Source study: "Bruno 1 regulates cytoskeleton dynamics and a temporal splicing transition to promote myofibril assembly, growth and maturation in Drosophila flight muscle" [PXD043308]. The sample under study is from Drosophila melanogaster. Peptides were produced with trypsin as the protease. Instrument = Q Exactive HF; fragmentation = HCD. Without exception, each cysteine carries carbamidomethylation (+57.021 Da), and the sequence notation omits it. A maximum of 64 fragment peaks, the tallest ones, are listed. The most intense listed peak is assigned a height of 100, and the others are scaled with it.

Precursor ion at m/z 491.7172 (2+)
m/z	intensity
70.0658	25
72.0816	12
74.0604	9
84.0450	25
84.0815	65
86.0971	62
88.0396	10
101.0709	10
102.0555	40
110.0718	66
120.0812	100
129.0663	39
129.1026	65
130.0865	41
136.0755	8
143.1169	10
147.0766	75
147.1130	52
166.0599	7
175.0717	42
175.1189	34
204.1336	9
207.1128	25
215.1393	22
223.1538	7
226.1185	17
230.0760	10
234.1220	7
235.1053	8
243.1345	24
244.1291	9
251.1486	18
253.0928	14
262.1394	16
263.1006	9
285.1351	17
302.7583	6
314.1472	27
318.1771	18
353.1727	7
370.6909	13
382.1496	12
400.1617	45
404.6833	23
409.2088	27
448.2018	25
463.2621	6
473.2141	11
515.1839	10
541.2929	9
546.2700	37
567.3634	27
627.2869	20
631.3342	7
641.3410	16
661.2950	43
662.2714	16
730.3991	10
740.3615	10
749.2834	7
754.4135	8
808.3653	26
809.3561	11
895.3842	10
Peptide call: SSFN(+0.98)HFDK
Confidence: near certain, 99%
Not ruled out: -
Elemental formula: C44H59N11O15
Mass error: +0.6 ppm
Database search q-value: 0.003
Organism: Drosophila melanogaster
Observed mass: 981.420 Da
Order not fixed by the main ion series: none
Peak labels: imm(K-17) (84.0815), imm(D) (88.0396), imm(H) (110.0718), imm(F) (120.0812), y1-18 (129.1026), y1-17 (130.0865), a2 (147.0766), y1 (147.1130), b2 (175.0717), y2-18 (244.1291), y2 (262.1394), int. FN(+0.98)H (400.1617), y6^2 (404.6833), y3 (409.2088), y7^2 (448.2018), y4 (546.2700), y5 (661.2950), y6 (808.3653)